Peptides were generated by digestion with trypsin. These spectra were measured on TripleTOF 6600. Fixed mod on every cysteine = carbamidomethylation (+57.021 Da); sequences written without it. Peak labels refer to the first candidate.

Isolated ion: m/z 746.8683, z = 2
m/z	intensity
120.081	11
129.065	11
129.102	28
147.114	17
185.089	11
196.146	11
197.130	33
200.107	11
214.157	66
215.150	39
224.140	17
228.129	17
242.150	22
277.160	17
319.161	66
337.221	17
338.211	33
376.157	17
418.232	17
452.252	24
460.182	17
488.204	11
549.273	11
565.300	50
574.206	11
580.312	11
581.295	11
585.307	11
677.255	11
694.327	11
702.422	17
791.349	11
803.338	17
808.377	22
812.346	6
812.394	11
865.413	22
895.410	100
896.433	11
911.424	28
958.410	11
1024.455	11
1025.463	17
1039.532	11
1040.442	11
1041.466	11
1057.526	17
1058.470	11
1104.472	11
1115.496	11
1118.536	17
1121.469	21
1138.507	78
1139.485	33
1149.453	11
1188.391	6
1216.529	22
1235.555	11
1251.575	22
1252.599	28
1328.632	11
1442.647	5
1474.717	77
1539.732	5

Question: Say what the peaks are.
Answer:
y1 +K	147.114
y3 +GD	319.161
y4 +V	418.232
y5 +F	565.300
y7 +NE	808.377
y8 +S	895.410
y9 +E	1024.455
y10 +N	1138.507
y11 +L	1251.575
b2 +QL	242.150
y1-H2O	129.102
y7-NH3	791.349
y10-NH3	1121.469
b2-H2O	224.140
b3-H2O	337.221
b3-NH3	338.211
b4-NH3	452.252
b5-H2O	580.312
b5-NH3	581.295
b8-NH3	911.424
b9-NH3	1058.470
b12-H2O	1328.632
a2	214.157
immonium F	120.081

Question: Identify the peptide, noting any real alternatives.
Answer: QLLNESNEFVGDK
Assignment confidence: 99%

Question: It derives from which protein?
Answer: Triosephosphate isomerase, cytosolic (LOC101508592, A0A1S2XBZ0), residues 101 to 113.